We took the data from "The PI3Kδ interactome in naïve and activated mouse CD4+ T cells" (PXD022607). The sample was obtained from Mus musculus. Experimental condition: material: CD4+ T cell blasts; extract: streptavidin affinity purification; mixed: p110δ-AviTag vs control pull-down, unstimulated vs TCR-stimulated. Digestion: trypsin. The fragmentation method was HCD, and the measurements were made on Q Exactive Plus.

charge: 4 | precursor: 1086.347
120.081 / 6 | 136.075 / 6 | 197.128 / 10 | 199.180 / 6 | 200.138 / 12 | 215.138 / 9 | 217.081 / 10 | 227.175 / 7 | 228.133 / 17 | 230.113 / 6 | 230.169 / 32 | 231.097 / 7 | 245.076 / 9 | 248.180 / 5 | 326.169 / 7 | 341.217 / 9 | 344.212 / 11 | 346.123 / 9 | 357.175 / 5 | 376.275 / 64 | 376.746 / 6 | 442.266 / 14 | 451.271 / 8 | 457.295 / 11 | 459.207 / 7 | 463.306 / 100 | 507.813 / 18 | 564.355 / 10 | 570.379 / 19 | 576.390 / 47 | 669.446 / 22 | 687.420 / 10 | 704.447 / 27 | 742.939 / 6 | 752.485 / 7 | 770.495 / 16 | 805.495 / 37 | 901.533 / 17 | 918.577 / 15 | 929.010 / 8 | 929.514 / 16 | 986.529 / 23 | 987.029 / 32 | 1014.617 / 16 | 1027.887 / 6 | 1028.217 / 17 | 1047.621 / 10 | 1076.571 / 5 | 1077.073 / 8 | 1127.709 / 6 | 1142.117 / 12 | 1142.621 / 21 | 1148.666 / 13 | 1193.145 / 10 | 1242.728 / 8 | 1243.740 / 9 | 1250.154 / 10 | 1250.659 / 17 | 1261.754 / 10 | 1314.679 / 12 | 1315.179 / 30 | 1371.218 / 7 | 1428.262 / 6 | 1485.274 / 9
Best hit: (tmt)-NLLVTMLIDQLC(cam)GRDPTLTDELLNILTELTQLSK(tmt) - 0.99
Modified residues: a TMT 6/10/11-plex tag on the N-terminus, carbamidomethylation on C12 and a TMT 6/10/11-plex tag on K34
Matched intensity: 87%
Organism: Mus musculus
Order not fixed by the main ion series: Q10-R14, P16-L18, T19-D20, L23-I25
Fragment assignments: 197.13: internal TL-H2O; 199.18: internal LL-CO; 200.14: internal LN-CO; 215.14: internal TL; 217.08: internal TD; 227.18: internal LL; 228.13: internal LN; 230.11: internal TQ; 230.17: tag ion; 231.10: internal TE; 245.08: internal DE; 341.22: internal LLN; 344.21: b1; 346.12: internal TDE; 357.18: internal IDQ; 376.28: y1; 442.27: internal NILT; 457.30: b2; 459.21: internal LTDE; 463.31: y2; 570.38: b3; 576.39: y3; 669.45: b4; 687.42: y4-NH3; 704.45: y4; 752.49: b5-H2O; 770.50: b5; 805.50: y5; 901.53: b6; 918.58: y6; 929.01: b14++; 929.51: b14++ isotope; 986.53: b15++; 987.03: b15++ isotope; 1014.62: b7; 1047.62: y7; 1076.57: b17-H2O++; 1077.07: b17-NH3++; 1127.71: b8; 1142.12: b18++; 1142.62: b18++ isotope; 1148.67: y8; 1242.73: b9; 1243.74: y9-H2O; 1250.15: b20++; 1250.66: b20++ isotope; 1261.75: y9; 1314.68: b21++; 1315.18: b21++ isotope; 1371.22: b22++